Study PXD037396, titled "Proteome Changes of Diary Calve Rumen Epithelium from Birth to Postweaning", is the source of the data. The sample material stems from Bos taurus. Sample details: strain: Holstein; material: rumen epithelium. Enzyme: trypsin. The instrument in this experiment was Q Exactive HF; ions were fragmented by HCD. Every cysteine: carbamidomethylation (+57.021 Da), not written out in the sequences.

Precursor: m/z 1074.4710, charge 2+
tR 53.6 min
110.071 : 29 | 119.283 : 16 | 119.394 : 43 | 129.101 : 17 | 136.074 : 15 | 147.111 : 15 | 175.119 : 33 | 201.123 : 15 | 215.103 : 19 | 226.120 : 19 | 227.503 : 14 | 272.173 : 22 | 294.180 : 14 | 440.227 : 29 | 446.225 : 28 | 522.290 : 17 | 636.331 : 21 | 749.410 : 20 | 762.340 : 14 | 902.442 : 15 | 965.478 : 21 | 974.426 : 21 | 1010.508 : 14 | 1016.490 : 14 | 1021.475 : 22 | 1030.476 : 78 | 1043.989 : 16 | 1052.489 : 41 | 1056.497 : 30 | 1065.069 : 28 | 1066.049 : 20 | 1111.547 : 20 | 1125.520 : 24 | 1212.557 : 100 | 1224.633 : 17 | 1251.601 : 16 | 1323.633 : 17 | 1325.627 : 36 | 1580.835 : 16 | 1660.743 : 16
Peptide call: VDTDGN[Deamidated]GYISCSELNDLFK
Est. probability: 95%
Precursor error: -4.2 ppm; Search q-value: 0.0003; Species: Bos taurus; Observed mass: 2146.927 Da
Identified fragments:
110.071 : 29 ? | 119.283 : 16 ? | 119.394 : 43 ? | 129.101 : 17 y1-H2O | 136.074 : 15 imm. Y | 147.111 : 15 y1 | 175.119 : 33 ? | 201.123 : 15 ? | 215.103 : 19 b2 | 226.120 : 19 ? | 227.503 : 14 ? | 272.173 : 22 ? | 294.180 : 14 y2 | 440.227 : 29 ? | 446.225 : 28 ? | 522.290 : 17 y4 | 636.331 : 21 y5 | 749.410 : 20 y6 | 762.340 : 14 ? | 902.442 : 15 ? | 965.478 : 21 y8 | 974.426 : 21 ? | 1010.508 : 14 ? | 1016.490 : 14 ? | 1021.475 : 22 ? | 1030.476 : 78 ? | 1043.989 : 16 ? | 1052.489 : 41 ? | 1056.497 : 30 ? | 1065.069 : 28 ? | 1066.049 : 20 ? | 1111.547 : 20 ? | 1125.520 : 24 y9 | 1212.557 : 100 y10 | 1224.633 : 17 ? | 1251.601 : 16 ? | 1323.633 : 17 ? | 1325.627 : 36 y11 | 1580.835 : 16 ? | 1660.743 : 16 y14